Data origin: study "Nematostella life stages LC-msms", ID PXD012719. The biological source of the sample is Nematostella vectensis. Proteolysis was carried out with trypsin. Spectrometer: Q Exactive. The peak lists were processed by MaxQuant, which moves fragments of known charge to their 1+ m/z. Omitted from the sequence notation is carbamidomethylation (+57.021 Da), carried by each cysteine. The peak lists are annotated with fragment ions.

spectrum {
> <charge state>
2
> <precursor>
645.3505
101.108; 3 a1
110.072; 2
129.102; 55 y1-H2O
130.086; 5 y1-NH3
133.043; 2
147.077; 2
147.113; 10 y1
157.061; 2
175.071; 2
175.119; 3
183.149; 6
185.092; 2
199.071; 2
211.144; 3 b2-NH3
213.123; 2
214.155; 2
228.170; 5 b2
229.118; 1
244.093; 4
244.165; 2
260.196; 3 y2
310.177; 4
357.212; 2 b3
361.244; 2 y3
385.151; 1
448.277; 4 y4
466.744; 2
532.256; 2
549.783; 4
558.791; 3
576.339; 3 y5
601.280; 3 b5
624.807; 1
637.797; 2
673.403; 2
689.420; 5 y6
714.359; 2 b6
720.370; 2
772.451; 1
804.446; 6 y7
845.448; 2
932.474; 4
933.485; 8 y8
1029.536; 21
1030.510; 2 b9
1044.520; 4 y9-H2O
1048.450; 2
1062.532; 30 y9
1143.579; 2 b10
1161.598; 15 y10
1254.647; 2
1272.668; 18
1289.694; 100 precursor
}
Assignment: KVEEDIQSTLK
Assignment confidence: 0.99
Mods: none
Formula: C55H96N14O21
Precursor error: -0.8 ppm
Share of listed intensity explained: 72%
Bonds covered: 10 of 10
Stretches of unproven order: none